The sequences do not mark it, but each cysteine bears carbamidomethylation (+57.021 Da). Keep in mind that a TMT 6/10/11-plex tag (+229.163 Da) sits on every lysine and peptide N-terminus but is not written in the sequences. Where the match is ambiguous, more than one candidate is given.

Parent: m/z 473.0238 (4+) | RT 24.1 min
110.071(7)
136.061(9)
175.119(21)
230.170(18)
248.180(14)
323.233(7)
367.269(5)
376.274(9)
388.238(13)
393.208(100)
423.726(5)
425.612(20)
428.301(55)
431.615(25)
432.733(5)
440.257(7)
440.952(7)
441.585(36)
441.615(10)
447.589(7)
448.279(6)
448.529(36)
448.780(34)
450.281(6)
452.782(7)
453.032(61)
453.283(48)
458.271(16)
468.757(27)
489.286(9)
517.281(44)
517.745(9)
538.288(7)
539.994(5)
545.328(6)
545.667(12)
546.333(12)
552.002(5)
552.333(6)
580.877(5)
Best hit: SAEPPRS[+79.9663]PLLKR [90%]
Modified residues: phosphorylation on S7 | Calculated mass: 1888.0701 Da | Measured neutral mass: 1888.066 Da | Order taken from the database: S1-A2, P4-S7, P8-L9, L10-K11
Fragment assignments: y1 at 175.119 | intact tag at 230.170 | y3^2 at 323.233 | b2 at 388.238 | y5^2 at 428.301 | precursor-98^4 at 448.529 | precursor-98^4+i at 448.780 | y9^3 at 458.271 | b7-98^2 at 468.757 | a3 at 489.286 | b3 at 517.281 | b7^2 at 517.745

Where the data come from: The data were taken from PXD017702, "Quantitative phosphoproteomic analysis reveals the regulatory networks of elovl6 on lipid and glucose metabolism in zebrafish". The specimen is from Danio rerio. Experimental condition: material: liver; extract: IMAC phosphopeptide enrichment; tmt mix: wild type and elovl6 knockout livers. The peptides come from proteins digested with trypsin. The fragmentation method was HCD, and the measurements were made on Q Exactive Plus.